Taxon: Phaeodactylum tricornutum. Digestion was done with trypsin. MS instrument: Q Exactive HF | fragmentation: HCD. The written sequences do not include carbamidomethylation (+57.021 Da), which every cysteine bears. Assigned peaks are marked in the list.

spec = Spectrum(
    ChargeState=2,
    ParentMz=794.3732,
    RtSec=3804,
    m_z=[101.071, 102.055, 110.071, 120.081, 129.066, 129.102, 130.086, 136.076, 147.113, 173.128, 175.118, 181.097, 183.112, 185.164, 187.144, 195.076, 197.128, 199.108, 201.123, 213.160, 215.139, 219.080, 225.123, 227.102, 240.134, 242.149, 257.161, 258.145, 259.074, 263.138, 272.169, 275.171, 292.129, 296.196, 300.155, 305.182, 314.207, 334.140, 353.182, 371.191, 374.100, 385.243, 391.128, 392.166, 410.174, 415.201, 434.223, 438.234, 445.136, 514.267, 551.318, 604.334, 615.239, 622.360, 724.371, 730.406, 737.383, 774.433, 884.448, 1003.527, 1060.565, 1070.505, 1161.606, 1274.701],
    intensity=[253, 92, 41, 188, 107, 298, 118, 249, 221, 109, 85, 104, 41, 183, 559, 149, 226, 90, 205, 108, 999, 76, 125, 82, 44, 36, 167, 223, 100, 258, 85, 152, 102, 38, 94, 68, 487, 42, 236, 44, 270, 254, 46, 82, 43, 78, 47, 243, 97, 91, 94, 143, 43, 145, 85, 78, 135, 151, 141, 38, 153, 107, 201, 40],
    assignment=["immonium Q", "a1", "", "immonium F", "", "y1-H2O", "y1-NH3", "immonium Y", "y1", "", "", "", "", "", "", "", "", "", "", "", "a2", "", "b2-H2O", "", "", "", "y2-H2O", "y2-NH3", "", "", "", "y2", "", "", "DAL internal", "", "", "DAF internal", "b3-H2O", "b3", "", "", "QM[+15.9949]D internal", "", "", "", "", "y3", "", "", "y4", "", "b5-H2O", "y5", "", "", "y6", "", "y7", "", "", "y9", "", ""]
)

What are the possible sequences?
EIQM[+15.9949]DAFDALYQK
Assignment confidence: 0.99